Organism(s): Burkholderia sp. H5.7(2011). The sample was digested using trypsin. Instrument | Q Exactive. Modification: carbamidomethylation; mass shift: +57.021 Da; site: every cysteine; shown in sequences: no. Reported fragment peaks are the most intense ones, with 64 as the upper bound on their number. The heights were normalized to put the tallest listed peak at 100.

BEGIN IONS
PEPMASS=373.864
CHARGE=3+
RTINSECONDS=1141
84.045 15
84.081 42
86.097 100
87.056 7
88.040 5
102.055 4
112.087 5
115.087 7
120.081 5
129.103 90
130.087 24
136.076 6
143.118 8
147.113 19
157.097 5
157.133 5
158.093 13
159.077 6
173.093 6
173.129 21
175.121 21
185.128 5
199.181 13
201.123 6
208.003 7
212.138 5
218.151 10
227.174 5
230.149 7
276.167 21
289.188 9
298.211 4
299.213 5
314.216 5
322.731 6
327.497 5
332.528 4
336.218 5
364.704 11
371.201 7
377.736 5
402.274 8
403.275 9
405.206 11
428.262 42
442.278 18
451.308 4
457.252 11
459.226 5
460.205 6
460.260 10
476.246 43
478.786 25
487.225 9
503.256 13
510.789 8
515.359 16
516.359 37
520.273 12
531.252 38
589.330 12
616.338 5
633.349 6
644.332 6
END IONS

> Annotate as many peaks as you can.
- 175.12: y1 +R
- 276.17: y2 +T
- 405.21: y3 +E
- 476.25: y4 +A
- 589.33: y5 +I
- 531.25: b5
- 644.33: b6 +I
- 158.09: y1-NH3
- 503.26: a5
- 616.34: a6
- 84.05: imm(E-H2O)
- 86.10: imm(L/I)
- 88.04: imm(D)
- 102.06: imm(E)
- 112.09: imm(R-NH3)

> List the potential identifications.
SRDTAIAETR (0.99)

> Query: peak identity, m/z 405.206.
m/z 405.206 is labelled y3, which refers to the last 3 residues (ETR), charge 1+.

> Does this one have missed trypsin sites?
Count: 1. Location: after R2.